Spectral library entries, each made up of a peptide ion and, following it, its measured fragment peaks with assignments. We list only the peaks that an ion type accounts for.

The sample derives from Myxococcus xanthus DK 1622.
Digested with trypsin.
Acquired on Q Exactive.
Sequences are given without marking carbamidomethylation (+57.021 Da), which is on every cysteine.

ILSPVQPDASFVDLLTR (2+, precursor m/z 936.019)
157.097 4 int(SP-CO)
169.134 11 int(PV-CO)
175.119 13 y1
185.092 6 int(SP)
197.129 15 int(PV)
199.180 7 a2
201.124 5 int(LS)
227.176 8 b2
228.134 6 int(VQ)
229.118 4 int(DL)
266.149 6 int(SPV-H2O)
284.161 7 int(SPV)
314.207 5 b3
325.187 33 int(PVQ)
412.221 15 int(SPVQ)
502.334 9 y4
638.389 4 b6
672.352 12 y12-H2O²⁺
716.428 4 y6
779.419 6 y14²⁺
822.933 4 y15²⁺
823.432 6 y15²⁺ isotope
863.493 4 y7
950.530 8 y8
1021.568 12 y9
1136.597 4 y10
1233.648 100 y11
1344.681 8 y12-NH3
1361.715 10 y12
1460.775 5 y13
1557.831 9 y14
Chance of being right: 0.99

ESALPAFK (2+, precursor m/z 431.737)
70.066 9 immonium P
84.045 6 immonium E-H2O
84.082 3 immonium K-NH3
86.097 100 immonium L/I
102.055 9 a1
120.081 6 immonium F
129.102 7 y1-H2O
130.087 4 y1-NH3
131.081 1 int(SA-CO)
141.102 3 int(PA-CO)
147.113 7 y1
157.133 6 int(AL-CO)
159.077 1 int(SA)
169.097 18 int(PA)
185.129 2 int(AL)
189.087 5 a2
199.071 6 b2-H2O
217.083 2 b2
231.639 5 y4²⁺
270.108 4 b3-H2O
276.171 3 y2-H2O
288.119 1 b3
294.181 22 y2
316.165 8 int(PAF)
365.218 7 y3
383.193 1 b4-H2O
444.262 2 y4-H2O
462.271 49 y4
575.356 4 y5
646.394 4 y6
Chance of being right: 0.99

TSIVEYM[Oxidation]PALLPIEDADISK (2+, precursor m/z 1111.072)
185.165 5 int(IV-CO)
189.087 4 b2
201.123 6 int(SI)
213.159 4 int(IV)
229.117 8 int(VE)
234.145 10 y2
282.181 13 int(PAL)
284.160 29 b3-H2O
302.171 19 b3
311.105 7 int(YM[Oxidation])
347.229 4 y3
383.228 5 b4-H2O
392.182 7 int(VEY)
395.265 6 int(PALL)
401.241 11 b4
422.136 9 int(EYM[Oxidation]-H2O)
440.149 10 int(EYM[Oxidation])
455.213 5 int(PIED)
462.255 5 y4
512.272 9 b5-H2O
530.281 10 b5
533.292 10 y5
539.219 6 int(VEYM[Oxidation])
641.278 16 int(PIEDAD)
648.323 9 y6
675.339 11 b6-H2O
693.344 11 b6
776.381 4 b7-CH4SO
777.363 10 y7
822.373 7 b7-H2O
840.374 6 b7
987.500 79 y9
1079.074 4 parent-CH4SO²⁺
1100.583 28 y10
1213.675 11 y11
1284.696 5 y12
1363.747 5 y13-H2O
1381.759 100 y13
1528.792 13 y14
1627.854 6 y15-CH4SO
1820.891 5 y16
Chance of being right: 0.99

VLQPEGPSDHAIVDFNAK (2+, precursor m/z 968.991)
147.113 9 y1
185.165 45 a2
199.108 5 int(PE-CO)
213.160 46 b2
218.150 16 y2
227.104 5 int(PE)
242.149 16 int(LQ)
284.124 14 int(PEG)
315.164 4 y3-NH3
332.193 14 y3
341.218 31 b3
479.260 37 y4
583.240 6 int(PEGPSD)
594.289 17 y5
657.320 5 y12²⁺
685.838 28 y13²⁺
693.360 17 y6
741.354 4 y14-H2O²⁺
750.361 5 y14²⁺
789.882 5 y15-H2O²⁺
798.885 100 y15²⁺
806.445 6 y7
853.913 13 y16-H2O²⁺
854.403 20 y16-NH3²⁺
877.479 17 y8
1014.531 22 y9
1131.532 5 b11
1244.628 4 b12
1313.642 21 y12
1370.662 26 y13
1458.740 5 b14
1459.750 5 b14 isotope
1578.764 11 y15-H2O
1579.744 5 y15-NH3
1596.768 90 y15
Chance of being right: 0.99

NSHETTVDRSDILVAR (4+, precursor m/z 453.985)
143.118 6 int(VA-CO)
158.092 12 y1-NH3
171.113 6 int(VA)
175.119 54 y1
201.123 6 int(TV)
225.098 8 int(SH)
229.131 15 y2-NH3
246.156 42 y2
267.109 8 int(HE)
321.130 6 b3-H2O
328.198 5 y3-NH3
339.141 5 b3
345.224 100 y3
458.309 30 y4
465.280 15 y8²⁺
468.181 7 b4
474.195 8 int(DRSD)
522.793 36 y9²⁺
569.231 5 b5
572.328 32 y10²⁺
612.765 12 b11-H2O²⁺
613.259 25 b11-NH3²⁺
621.771 61 b11²⁺
652.270 5 b6-H2O
669.802 4 b12-NH3²⁺
670.281 5 b6
673.377 6 y12²⁺
737.893 9 y13²⁺
Chance of being right: 0.99

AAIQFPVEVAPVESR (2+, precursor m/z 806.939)
115.087 1 a2
120.081 8 immonium F
157.133 1 int(AI-CO)
169.133 5 int(PV-CO)
175.119 5 y1
185.129 2 int(AI)
197.128 3 int(PV)
229.119 2 int(VE)
242.151 22 int(IQ)
245.128 5 y2-NH3
248.139 5 int(QF-CO)
256.165 13 b3
262.151 7 y2
276.134 6 int(QF)
313.186 2 int(AIQ)
326.171 2 int(PVE)
373.186 2 y3-H2O
384.224 10 b4
389.219 1 int(IQF)
425.238 2 int(PVEV)
486.269 6 int(IQFP)
503.295 2 a5
531.294 6 b5
541.798 6 y10²⁺
587.311 13 y5
615.328 2 y11²⁺
658.349 12 y6
757.423 10 y7
886.464 9 y8
985.530 4 y9
1082.583 100 y10
1229.651 21 y11
1357.704 3 y12
Chance of being right: 0.99